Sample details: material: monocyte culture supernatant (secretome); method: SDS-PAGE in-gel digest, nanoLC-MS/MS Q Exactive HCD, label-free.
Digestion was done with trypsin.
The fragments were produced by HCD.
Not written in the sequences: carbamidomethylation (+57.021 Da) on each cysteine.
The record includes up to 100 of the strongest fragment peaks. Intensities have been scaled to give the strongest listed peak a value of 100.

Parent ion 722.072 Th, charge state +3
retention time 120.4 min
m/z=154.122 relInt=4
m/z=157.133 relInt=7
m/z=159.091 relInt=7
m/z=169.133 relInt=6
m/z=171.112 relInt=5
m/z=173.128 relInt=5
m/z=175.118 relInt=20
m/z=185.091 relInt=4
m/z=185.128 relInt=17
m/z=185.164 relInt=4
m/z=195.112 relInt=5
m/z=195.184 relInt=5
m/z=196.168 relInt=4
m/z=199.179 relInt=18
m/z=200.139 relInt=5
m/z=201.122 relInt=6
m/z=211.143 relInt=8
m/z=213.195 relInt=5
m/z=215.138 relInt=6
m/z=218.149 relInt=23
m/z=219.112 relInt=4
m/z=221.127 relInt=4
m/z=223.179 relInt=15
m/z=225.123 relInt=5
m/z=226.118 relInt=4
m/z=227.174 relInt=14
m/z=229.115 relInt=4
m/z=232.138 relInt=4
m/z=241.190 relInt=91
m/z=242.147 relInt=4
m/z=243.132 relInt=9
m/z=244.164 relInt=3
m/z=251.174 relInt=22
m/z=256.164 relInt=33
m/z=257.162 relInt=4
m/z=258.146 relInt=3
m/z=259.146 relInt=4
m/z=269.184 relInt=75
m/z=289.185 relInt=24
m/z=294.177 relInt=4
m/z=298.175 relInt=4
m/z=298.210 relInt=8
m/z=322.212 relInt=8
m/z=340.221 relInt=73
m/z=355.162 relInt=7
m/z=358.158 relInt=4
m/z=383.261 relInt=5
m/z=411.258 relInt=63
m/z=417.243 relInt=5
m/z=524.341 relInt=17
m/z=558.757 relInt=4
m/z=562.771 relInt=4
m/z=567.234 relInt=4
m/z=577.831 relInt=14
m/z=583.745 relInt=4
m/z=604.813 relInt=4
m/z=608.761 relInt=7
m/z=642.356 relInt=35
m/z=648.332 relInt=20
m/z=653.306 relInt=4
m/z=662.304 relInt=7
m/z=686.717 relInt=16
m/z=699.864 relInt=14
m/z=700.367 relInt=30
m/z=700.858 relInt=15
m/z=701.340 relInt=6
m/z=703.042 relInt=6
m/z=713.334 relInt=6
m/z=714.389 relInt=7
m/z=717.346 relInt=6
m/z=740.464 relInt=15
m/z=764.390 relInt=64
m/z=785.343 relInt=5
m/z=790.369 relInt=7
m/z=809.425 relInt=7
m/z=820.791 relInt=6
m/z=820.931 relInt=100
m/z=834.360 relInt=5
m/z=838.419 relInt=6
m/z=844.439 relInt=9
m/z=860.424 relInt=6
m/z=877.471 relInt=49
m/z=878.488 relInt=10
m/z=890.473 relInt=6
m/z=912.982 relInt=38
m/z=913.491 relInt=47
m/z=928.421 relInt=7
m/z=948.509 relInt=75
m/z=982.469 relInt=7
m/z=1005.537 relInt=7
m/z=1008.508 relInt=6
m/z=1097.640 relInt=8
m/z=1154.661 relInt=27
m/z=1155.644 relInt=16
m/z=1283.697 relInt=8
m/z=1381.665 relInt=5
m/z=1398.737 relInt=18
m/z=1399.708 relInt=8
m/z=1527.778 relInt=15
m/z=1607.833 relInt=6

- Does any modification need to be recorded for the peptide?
  Yes. On the peptide: acetylation on the N-terminus.

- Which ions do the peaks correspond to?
  820.931 (y16++); 241.190 (a2+); 948.509 (y19++); 269.184 (b2+); 340.221 (b3+); 764.390 (y15++); 411.258 (b4+); 877.471 (y17++); 913.491 (y18++ M+1); 912.982 (y18++); 642.356 (y13++); 256.164 (internal-LAA); 1154.661 (y12+); 289.185 (y3+); 218.149 (y2+); 251.174 (b2-H2O+); 1398.737 (y14+); 199.179 (internal-LL-CO); 185.128 (internal-LA); 524.341 (b5+); 1527.778 (y15+); 740.464 (y7+); 227.174 (internal-LL); 699.864 (y14++); 577.831 (y12++); 243.132 (internal-LE); 1097.640 (y11+); 211.143 (internal-PL); 298.210 (internal-ALL); 322.212 (y6++); 1283.697 (y13+); 157.133 (internal-LA-CO); 809.425 (b16-NH3++); 201.122 (y2-NH3+); 215.138 (internal-LE-CO); 200.139 (y2-H2O+); 417.243 (y4+); 383.261 (a4+); 225.123 (internal-LE-H2O); 358.158 (internal-LED); 242.147 (internal-LQ)

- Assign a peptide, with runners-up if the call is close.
  [Acetyl]-LLAALLEDEGGSGRPLLQAAK
Match probability: 99%

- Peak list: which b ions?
  b2, b3, b4 and b5.